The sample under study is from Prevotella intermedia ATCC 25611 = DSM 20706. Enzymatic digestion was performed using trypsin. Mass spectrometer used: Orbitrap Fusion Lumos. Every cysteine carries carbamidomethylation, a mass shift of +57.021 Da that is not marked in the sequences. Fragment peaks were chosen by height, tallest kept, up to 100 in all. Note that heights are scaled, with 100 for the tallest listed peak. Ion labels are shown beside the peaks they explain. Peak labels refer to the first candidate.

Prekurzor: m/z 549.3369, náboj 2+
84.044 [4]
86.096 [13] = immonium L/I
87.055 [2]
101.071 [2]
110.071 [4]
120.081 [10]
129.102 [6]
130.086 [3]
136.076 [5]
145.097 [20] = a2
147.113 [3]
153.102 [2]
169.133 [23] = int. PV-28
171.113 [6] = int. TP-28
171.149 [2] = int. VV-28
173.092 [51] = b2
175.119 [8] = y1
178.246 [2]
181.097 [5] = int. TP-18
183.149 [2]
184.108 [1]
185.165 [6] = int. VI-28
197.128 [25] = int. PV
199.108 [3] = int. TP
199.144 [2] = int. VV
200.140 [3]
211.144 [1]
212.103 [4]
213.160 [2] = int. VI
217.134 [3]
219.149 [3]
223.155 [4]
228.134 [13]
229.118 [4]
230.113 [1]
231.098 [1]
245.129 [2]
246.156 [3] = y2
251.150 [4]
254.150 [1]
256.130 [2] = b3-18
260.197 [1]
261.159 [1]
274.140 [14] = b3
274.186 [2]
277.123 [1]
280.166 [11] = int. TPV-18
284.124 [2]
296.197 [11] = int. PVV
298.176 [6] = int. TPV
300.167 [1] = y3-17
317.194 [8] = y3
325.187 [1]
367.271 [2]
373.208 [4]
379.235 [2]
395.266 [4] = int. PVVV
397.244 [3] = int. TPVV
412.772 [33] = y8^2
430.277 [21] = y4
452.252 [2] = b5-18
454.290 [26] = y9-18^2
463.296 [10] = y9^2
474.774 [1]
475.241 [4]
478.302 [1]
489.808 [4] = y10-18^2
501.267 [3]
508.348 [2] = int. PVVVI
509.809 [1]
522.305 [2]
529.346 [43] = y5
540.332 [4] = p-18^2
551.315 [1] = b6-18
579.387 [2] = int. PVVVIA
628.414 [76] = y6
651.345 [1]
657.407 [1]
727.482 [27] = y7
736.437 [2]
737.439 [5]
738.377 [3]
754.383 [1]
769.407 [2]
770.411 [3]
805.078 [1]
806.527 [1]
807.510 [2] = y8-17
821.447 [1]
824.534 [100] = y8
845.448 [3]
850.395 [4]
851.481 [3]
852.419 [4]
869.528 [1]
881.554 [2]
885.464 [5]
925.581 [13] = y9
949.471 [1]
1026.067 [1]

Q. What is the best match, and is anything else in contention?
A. {"TATPVVVIAAR": 0.99}

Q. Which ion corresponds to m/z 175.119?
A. m/z 175.119 corresponds to y1, i.e. the last residue (R), charge 1+.